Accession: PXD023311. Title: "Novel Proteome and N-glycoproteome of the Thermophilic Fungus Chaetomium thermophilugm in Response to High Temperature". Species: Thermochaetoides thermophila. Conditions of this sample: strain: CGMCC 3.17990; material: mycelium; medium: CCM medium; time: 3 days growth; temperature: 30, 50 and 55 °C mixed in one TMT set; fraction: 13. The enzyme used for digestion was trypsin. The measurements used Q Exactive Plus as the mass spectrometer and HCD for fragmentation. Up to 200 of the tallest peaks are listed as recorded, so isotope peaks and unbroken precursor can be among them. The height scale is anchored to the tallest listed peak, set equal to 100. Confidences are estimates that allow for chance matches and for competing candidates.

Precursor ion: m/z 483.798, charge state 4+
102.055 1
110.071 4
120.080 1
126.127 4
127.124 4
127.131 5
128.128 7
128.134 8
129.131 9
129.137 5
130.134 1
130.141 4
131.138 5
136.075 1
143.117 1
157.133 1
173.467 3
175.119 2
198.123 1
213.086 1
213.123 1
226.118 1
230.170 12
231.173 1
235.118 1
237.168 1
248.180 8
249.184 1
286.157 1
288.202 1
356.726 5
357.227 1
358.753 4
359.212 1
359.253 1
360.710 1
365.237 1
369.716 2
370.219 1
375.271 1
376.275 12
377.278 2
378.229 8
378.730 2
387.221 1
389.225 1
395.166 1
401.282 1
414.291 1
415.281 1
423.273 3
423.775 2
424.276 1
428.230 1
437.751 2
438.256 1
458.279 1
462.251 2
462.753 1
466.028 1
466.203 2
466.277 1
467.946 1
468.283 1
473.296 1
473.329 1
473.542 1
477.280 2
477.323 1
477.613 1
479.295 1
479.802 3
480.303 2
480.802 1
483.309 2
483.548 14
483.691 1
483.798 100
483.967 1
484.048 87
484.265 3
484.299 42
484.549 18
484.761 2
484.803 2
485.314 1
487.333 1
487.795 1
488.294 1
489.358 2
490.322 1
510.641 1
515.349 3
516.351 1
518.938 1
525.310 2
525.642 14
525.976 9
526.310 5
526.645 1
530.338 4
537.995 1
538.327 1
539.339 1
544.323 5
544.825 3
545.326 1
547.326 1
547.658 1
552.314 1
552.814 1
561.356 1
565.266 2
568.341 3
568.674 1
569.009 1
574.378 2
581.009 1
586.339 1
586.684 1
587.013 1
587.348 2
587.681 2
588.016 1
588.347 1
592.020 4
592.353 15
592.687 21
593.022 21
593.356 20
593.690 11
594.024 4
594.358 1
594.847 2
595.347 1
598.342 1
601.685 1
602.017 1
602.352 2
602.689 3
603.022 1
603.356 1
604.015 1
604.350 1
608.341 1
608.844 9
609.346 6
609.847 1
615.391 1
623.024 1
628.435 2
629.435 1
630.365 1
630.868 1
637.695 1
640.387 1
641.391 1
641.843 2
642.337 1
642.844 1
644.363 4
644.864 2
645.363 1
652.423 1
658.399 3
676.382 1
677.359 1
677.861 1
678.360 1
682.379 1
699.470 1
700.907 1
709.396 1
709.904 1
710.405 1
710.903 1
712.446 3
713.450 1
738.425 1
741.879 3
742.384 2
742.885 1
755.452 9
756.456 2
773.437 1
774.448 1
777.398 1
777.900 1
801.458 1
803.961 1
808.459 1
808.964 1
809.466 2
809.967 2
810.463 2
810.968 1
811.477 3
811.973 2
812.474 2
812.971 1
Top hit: (tmt)-EK(tmt)LEEEALRK(tmt)
Assignment confidence: 99%
Modified residues: a TMT 6/10/11-plex tag on the N-terminus, a TMT 6/10/11-plex tag on K2 and a TMT 6/10/11-plex tag on K10; Monoisotopic mass: 1931.1660 Da; Explained intensity: 53%; Bonds covered: 8 of 9; From protein: Uncharacterized protein (CTHT_0003030, G0RZI0); Position in protein: 292-301
Marked peaks: {"102.06": "imm E", "126.13": "reporter", "127.12": "reporter", "127.13": "reporter", "128.13": "reporter", "128.13": "reporter", "129.13": "reporter", "129.14": "reporter", "130.13": "reporter", "130.14": "reporter", "131.14": "reporter", "230.17": "tag ion", "231.17": "tag ion isotope", "358.75": "y4²⁺", "359.21": "b1", "359.25": "y4²⁺ isotope", "376.28": "y1", "377.28": "y1 isotope", "415.28": "b3²⁺", "423.27": "y5²⁺", "423.78": "y5²⁺ isotope", "424.28": "y5²⁺ 2nd isotope", "479.30": "parent-H2O⁴⁺", "479.80": "b4²⁺", "480.30": "b4²⁺ isotope", "480.80": "b4²⁺ 2nd isotope", "483.80": "parent⁴⁺", "484.05": "parent⁴⁺ isotope", "484.30": "parent⁴⁺ 2nd isotope", "484.55": "parent⁴⁺ 3rd isotope", "487.80": "y6²⁺", "488.29": "y6²⁺ isotope", "515.35": "y2-NH3", "516.35": "y2-NH3 isotope", "544.32": "b5²⁺", "544.83": "b5²⁺ isotope", "545.33": "b5²⁺ 2nd isotope", "552.31": "y7²⁺", "552.81": "y7²⁺ isotope", "608.84": "b6²⁺", "609.35": "b6²⁺ isotope", "609.85": "b6²⁺ 2nd isotope", "628.44": "y3-NH3", "629.44": "y3-NH3 isotope", "644.36": "b7²⁺", "644.86": "b7²⁺ isotope", "645.36": "b7²⁺ 2nd isotope", "699.47": "y4-NH3", "700.91": "b8²⁺"}